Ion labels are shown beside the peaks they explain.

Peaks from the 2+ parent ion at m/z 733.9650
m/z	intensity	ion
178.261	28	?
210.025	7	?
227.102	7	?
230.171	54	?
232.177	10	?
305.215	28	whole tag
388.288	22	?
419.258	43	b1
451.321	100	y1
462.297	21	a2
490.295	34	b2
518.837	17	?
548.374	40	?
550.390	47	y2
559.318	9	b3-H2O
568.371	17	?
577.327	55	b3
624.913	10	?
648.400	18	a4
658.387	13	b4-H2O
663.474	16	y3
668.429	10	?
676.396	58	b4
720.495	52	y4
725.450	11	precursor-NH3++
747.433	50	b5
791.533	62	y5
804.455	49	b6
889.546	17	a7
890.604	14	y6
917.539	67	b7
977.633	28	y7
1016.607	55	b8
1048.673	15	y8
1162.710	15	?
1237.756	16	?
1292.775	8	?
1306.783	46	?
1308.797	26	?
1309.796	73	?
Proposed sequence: (tmtpro)-NASVAGLVK(tmtpro) (prob. 99%)
Modified residues: a TMTpro tag on the N-terminus and a TMTpro tag on K9
Formula: C53[13C]14H117N13[15N]4O18
Error: +2.8 ppm
Explained intensity: 68%
Bond coverage: 8 of 8
From protein: FAS-associated death domain protein (Fadd, Q61160)
Position in protein: 155-163
Taxon: Mus musculus
Neutral mass: 1465.915 Da

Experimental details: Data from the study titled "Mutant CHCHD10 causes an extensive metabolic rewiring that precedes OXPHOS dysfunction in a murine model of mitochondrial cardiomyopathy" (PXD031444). The biological material was derived from Mus musculus. Sample details: material: heart. Protein digestion was performed with trypsin. The mass spectrometer used was Orbitrap Fusion Lumos, with HCD as the fragmentation method.